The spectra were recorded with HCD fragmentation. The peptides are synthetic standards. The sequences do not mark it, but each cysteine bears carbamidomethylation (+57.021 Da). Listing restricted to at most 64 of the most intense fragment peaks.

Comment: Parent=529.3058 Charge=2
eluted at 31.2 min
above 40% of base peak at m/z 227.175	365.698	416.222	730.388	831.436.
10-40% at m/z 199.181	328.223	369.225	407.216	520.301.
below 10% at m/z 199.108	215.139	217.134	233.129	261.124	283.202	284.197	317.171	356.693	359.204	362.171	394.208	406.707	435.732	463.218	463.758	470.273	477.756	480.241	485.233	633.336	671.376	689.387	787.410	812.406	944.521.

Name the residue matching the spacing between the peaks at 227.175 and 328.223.
The distance between the peaks is 101.048, which fits the residue mass of threonine (T), 101.048.

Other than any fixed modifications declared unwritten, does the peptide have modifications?
No modifications to list.

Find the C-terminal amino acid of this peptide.
Arginine, symbol R.

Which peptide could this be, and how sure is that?
IITPYTPPR - almost certain

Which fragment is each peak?
369.225: y_3
470.273: y_4
633.336: y_5
317.171: y_5++
730.388: y_6
365.698: y_6++
831.436: y_7
416.222: y_7++
944.521: y_8
227.175: b_2
328.223: b_3
689.387: b_6
356.693: y_6-H2O++
407.216: y_7-H2O++
463.758: y_8-H2O++
671.376: b_6-H2O
199.181: a_2
520.301: precursor-H2O++
199.108: int. TP
215.139: int. IT
233.129: int. PY-CO
261.124: int. PY
362.171: int. TPY
463.218: int. TPYT

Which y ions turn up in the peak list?
y3, y4, y5, y6, y7 and y8.

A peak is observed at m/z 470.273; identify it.
m/z 470.273: y_4, the last 4 residues (TPPR), charge 1+.